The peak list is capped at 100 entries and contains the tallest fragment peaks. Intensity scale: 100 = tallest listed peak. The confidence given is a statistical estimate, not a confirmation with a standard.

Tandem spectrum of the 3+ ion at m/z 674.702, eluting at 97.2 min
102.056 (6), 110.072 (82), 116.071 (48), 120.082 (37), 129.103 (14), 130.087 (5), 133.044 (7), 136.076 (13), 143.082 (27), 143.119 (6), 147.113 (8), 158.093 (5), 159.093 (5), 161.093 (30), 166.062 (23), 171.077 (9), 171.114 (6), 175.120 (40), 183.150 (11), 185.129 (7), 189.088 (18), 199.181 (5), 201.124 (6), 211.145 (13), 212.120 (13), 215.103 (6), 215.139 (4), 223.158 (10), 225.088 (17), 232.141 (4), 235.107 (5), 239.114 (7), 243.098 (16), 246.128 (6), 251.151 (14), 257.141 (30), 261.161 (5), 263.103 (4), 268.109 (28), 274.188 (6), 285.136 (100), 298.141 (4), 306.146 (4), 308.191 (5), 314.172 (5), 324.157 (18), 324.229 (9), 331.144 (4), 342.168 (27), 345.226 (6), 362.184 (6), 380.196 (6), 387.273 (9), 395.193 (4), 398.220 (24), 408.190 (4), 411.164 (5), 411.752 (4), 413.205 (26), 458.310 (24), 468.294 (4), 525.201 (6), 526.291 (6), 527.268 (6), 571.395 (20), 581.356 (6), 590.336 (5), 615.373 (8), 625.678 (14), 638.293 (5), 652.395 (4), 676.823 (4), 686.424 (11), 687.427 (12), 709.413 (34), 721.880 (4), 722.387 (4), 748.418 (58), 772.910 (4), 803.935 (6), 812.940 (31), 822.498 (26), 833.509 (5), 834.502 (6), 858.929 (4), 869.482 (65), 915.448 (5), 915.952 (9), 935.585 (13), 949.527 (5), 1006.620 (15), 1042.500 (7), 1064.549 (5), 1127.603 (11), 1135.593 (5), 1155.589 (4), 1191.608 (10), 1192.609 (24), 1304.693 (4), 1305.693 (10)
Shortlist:
* FHLEPLLIAEEDRNVAR - very likely, 90%
Monoisotopic mass: 2021.0694 Da
Species: Candida albicans
Precursor neutral mass: 2021.084 Da
Order not fixed by the main ion series: P5-D12, R13-N14, V15-A16
Identified fragments: {"Imm-E": 102.056, "Imm-H": 110.072, "Imm-F": 120.082, "y1-NH3": 158.093, "y1": 175.120, "a2": 257.141, "b2": 285.136, "y5^2+": 308.191, "IAE internal": 314.172, "PLL internal": 324.229, "y3": 345.226, "HLE-H2O internal": 362.184, "HLE internal": 380.196, "b3": 398.220, "b4": 527.268, "y5": 615.373, "y16^3+": 625.678, "y13^2+": 748.418, "y14-H2O^2+": 803.935, "y14^2+": 812.940, "y15^2+": 869.482, "y9-NH3": 1042.500, "y10-NH3": 1155.589}

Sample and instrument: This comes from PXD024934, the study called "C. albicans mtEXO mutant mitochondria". Taxonomy: Candida albicans. Enzyme used for proteolysis: trypsin. The mass spectrometer used was LTQ Orbitrap Elite, with HCD as the fragmentation method.